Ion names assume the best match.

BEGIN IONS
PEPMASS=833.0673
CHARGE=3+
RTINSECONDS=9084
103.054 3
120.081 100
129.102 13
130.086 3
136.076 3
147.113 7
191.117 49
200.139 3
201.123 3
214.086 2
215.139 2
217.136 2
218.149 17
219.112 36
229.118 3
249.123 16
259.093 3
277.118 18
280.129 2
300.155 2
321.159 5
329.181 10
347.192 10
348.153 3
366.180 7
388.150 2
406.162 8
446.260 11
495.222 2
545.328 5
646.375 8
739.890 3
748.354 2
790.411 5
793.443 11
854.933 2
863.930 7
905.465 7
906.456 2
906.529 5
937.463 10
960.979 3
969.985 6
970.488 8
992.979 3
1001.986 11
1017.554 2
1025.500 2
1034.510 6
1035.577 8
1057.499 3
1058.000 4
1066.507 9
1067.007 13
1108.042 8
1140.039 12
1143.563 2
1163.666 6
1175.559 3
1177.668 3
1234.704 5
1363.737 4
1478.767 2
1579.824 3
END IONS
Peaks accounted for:
147.11 y(1)+
218.15 y(2)+
347.19 y(3)+
446.26 y(4)+
545.33 y(5)+
646.38 y(6)+
793.44 y(7)+
906.53 y(8)+
1035.58 y(9)+
1163.67 y(10)+
1234.70 y(11)+
1363.74 y(12)+
1478.77 y(13)+
739.89 y(13)++
1579.82 y(14)+
790.41 y(14)++
863.93 y(15)++
937.46 y(16)++
1001.99 y(17)++
1066.51 y(18)++
1140.04 y(19)++
1175.56 y(20)++
219.11 b(2)+
366.18 b(3)+
495.22 b(4)+
129.10 y(1)-H2O+
130.09 y(1)-NH3+
200.14 y(2)-H2O+
201.12 y(2)-NH3+
329.18 y(3)-H2O+
1017.55 y(9)-H2O+
854.93 y(15)-H2O++
905.47 y(16)-CH4SO++
969.99 y(17)-CH4SO++
992.98 y(17)-H2O++
1034.51 y(18)-CH4SO++
1057.50 y(18)-H2O++
1058.00 y(18)-NH3++
1108.04 y(19)-CH4SO++
1143.56 y(20)-CH4SO++
191.12 a(2)+
229.12 int(VE)
249.12 int(FT)
259.09 int(EE)
277.12 int(FE)
300.16 int(VEA)
348.15 int(AFE)
388.15 int(FEE-H2O)
406.16 int(FEE)
120.08 Imm-F
970.49 y(17)-CH4SO++ iso1
1067.01 y(18)++ iso1
Candidate peptides:
- FAFEEFM[Oxidation]TDEAKELFTVVEAK (confidence 0.99)
Elemental formula: C115H169N23O37S
Bonds covered: 20 of 20
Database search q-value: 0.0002
Measured neutral mass: 2496.180 Da
Residues whose order the peaks leave open: none

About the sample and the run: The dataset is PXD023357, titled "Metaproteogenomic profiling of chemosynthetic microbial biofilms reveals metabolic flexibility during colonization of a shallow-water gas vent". Recorded for this sample: organism: microbial mat metagenome (Epsilon- and Gammaproteobacteria); material: filamentous microbial biofilm; setting: shallow-water marine gas vent, about 3 m depth; extract: total protein, Laemmli buffer and urea, in-gel trypsin digest; method: label-free nanoLC-MS/MS, C18, Q Exactive HF, data-dependent acquisition. The proteins had been digested by trypsin.